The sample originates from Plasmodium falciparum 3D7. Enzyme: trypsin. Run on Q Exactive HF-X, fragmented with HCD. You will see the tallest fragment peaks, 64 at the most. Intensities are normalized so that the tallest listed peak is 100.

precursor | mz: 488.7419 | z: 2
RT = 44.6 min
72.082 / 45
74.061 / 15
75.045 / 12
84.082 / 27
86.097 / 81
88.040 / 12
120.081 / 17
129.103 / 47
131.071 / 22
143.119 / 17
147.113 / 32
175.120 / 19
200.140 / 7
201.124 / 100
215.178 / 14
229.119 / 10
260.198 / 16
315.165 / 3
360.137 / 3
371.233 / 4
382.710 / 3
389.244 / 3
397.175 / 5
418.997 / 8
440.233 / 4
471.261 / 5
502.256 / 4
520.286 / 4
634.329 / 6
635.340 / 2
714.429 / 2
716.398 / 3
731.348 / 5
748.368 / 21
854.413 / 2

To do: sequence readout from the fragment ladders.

Precursor neutral mass is 975.469 Da (m/z 488.7419, charge state 2+).

Reading from the C-terminal end, the y series starts at water plus a proton (19.018):
y1 147.113: +128.095 = K
y2 260.198: +113.085 = L/I
y3 389.244: +129.046 = E
y4 520.286: +131.042 = M
y5 634.329: +114.043 = N
y6 748.368: +114.039 = N
Beyond the last y ion, up to the whole peptide (MH+): 228.11 = possibly D + L/I, or E + V, or M + P (order not shown)

Result: [228.11 Da]NNMELK, incomplete where a mass is shown. Each L may be isoleucine.

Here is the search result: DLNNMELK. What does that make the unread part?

DL weighs 228.111, for the gap of 228.11.
Total: 975.470 Da calculated, 975.469 Da from the precursor.

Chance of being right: 0.99
Assigned peaks: immonium K-NH3 = 84.082, immonium L/I = 86.097, a1+ = 88.040, y1-H2O+ = 129.103, y1+ = 147.113, a2+ = 201.124, b2+ = 229.119, y2+ = 260.198, a3+ = 315.165, internal NNM = 360.137, y3-H2O+ = 371.233, y3+ = 389.244, y4+ = 520.286, y5+ = 634.329, y6-NH3+ = 731.348, y6+ = 748.368